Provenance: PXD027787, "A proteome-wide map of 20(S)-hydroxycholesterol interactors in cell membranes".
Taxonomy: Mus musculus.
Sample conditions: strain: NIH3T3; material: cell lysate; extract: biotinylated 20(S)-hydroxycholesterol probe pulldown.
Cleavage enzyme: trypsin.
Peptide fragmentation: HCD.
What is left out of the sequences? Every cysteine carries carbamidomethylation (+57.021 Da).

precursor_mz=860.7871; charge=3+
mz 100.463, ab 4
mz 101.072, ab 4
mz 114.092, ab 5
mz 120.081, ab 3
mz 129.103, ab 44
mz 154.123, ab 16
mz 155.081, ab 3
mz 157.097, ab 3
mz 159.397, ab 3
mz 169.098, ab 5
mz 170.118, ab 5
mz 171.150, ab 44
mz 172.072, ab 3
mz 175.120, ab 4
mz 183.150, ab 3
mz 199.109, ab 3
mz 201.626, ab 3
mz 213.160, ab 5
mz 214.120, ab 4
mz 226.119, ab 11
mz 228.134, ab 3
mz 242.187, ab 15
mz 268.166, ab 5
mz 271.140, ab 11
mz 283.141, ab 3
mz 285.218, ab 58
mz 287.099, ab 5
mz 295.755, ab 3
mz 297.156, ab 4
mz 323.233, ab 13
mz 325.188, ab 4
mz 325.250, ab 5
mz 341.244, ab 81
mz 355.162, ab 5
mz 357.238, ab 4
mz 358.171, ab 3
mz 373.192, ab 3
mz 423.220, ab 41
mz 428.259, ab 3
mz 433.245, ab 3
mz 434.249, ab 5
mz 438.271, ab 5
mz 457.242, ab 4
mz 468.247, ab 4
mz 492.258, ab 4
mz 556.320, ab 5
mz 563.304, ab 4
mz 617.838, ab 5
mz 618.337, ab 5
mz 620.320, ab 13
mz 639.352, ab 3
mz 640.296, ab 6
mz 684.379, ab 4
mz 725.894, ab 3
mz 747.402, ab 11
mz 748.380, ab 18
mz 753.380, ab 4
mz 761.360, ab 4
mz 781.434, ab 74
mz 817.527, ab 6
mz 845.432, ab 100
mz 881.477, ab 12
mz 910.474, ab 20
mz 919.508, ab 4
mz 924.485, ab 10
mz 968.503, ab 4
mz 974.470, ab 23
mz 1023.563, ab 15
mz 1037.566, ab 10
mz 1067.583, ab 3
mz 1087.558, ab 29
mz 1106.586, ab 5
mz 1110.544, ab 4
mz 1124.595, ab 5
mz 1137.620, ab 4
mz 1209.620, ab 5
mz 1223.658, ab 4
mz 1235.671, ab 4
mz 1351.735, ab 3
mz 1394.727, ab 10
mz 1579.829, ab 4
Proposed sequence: (carb)-LKPEQLGDISVGNVLEPGAGAVM(ox)AR (prob. 0.65)
Fragment ions: 845.432 (y9); 781.434 (y9-CH4SO); 129.103 (a1); 423.220 (y9++); 1087.558 (y11); 974.470 (y10); 910.474 (y10-CH4SO); 748.380 (y8); 1023.563 (y11-CH4SO); 620.320 (y6); 747.402 (b14++); 226.119 (int. PGA); 271.140 (int. VGN); 1394.727 (b13); 1037.566 (b9); 924.485 (b8); 640.296 (int. PEQLGD); 355.162 (int. PEQ); 1124.595 (b10); 268.166 (b2-NH3); 1106.586 (b10-H2O); 556.320 (y6-CH4SO); 175.120 (y1); 563.304 (y5); 492.258 (y4); 684.379 (y8-CH4SO); 1223.658 (b11); 468.247 (int. PEQL); 101.072 (Q immonium); 157.097 (b1); 358.171 (int. SVGN); 639.352 (b5); 283.141 (int. PGAG); 228.134 (int. GAV)